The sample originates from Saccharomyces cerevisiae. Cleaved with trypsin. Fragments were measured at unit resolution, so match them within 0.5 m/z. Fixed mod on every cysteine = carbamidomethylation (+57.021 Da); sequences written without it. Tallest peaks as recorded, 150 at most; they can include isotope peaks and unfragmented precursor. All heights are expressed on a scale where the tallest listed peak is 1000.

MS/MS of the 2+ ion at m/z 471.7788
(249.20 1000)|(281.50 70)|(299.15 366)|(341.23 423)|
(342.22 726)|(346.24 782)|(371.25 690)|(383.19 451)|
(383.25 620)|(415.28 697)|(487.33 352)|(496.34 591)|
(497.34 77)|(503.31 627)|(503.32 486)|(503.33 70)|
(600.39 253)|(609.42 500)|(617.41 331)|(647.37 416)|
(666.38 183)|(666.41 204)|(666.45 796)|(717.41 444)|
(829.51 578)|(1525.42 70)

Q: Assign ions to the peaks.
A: 383.25 -> y(3) +HAR | 496.34 -> y(4) +I | 609.42 -> y(5) +L | 666.45 -> y(6) +G | 829.51 -> y(7) +Y | 415.28 -> y(7)^2+ | 249.20 -> a(2) | 497.34 -> y(4) M+1

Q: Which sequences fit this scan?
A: LYGLIHAR (secure, 99%)

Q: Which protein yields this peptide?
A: Casein kinase II subunit beta (CKB1, P43639), residues 126 to 133 (shared; other genes: 1).